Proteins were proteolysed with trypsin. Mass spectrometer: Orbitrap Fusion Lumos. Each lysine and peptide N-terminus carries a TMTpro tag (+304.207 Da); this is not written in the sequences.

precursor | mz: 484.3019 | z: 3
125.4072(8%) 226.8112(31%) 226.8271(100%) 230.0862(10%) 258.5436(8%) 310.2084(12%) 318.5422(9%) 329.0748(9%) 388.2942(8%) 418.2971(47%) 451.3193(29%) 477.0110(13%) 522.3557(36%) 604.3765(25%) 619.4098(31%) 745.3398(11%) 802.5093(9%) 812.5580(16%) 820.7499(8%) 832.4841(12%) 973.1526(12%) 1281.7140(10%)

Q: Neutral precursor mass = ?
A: The value is 1449.884 Da, the product of (m/z − 1.00728) and 3.

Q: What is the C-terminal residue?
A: K, lysine.

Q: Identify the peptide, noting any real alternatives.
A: IWLDPAK
P(correct): 98%

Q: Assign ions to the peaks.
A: 310.21 y3++ | 418.30 b1 | 451.32 y1 | 522.36 y2 | 604.38 b2 | 619.41 y3 | 832.48 b4

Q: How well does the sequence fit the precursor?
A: Using the theoretical m/z of 484.3020, one obtains an error of -0.1 ppm.

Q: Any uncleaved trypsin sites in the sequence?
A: Count: 0.